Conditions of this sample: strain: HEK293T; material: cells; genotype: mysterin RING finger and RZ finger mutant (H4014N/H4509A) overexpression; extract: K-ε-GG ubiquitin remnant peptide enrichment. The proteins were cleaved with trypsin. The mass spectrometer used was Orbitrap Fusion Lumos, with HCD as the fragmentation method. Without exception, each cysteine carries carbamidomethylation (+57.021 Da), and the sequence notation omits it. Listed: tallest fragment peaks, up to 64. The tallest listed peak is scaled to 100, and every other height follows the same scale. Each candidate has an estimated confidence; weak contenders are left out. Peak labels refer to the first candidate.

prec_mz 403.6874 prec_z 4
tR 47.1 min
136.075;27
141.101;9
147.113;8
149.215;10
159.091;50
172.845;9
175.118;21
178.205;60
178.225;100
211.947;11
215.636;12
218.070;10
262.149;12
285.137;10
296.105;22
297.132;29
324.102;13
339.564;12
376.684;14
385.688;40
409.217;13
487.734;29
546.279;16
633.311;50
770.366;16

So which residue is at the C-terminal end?
R, arginine.

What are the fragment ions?
Y immonium 136.075 | W immonium 159.091 | y1 175.118 | y2 262.149 | internal CY-CO 296.105 | internal CY 324.102 | y6-H2O++ 376.684 | y6++ 385.688 | y3 409.217 | y8++ 487.734 | y4 546.279 | y5 633.311 | y6 770.366

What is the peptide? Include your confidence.
KCYWGFHSHFSR
Match probability: 99%
Also possible: none close